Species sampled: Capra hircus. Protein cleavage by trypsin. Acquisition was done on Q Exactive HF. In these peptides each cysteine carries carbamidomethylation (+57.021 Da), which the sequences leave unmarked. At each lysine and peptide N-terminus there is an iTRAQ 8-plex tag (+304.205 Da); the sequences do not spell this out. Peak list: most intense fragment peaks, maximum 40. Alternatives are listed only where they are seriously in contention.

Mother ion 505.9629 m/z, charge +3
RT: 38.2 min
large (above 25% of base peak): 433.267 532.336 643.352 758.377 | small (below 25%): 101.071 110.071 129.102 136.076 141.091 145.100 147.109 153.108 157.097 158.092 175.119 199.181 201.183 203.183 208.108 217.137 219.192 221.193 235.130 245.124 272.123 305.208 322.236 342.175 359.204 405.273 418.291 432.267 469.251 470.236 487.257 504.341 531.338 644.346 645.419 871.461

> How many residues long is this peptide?
Number of residues: 11.

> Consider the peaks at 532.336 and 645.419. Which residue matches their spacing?
gap=113.083; residue=leucine or isoleucine (L/I); residue mass=113.084

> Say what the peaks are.
y1 = 175.12, y3 = 359.20, y4 = 487.26, y6 = 643.35, y7 = 758.38, y8 = 871.46, b1 = 433.27, b2 = 532.34, b3 = 645.42, y1-NH3 = 158.09, y2-NH3 = 245.12, y3-NH3 = 342.18, y4-H2O = 469.25, y4-NH3 = 470.24, y4-H2O^2 = 235.13, a1 = 405.27, a2 = 504.34, int GV-CO = 129.10, int GV = 157.10, int N(+0.98)GV = 272.12, imm. Q = 101.07

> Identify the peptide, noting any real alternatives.
QVLLN(+0.98)GVQPSR (prob. 0.99)

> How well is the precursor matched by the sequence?
Against the calculated m/z of 505.9647, the error is -3.6 ppm.